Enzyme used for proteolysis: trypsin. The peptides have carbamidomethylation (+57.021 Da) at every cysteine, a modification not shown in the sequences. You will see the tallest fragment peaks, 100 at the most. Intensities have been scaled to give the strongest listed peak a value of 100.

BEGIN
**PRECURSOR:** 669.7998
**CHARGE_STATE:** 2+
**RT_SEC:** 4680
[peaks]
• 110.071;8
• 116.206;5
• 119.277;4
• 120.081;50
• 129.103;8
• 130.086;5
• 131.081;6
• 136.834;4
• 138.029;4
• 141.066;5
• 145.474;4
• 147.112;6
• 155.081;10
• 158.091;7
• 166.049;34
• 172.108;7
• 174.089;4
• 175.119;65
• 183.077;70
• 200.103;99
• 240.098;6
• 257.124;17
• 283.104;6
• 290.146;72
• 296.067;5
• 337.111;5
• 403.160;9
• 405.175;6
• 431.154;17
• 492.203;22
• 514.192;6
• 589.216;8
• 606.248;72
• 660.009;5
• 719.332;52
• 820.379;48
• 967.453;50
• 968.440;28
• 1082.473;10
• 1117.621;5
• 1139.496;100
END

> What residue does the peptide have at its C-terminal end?
R = arginine.

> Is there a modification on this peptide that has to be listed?
No, nothing to report.

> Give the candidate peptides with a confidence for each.
AQGDFTINSDDR - very high, 99%

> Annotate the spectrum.
175.119: y1, 290.146: y2, 405.175: y3, 492.203: y4, 606.248: y5, 719.332: y6, 820.379: y7, 967.453: y8, 1082.473: y9, 1139.496: y10, 200.103: b2, 257.124: b3, 158.091: y1-17, 589.216: y5-17, 183.077: b2-17, 240.098: b3-17, 172.108: a2, 120.081: imm F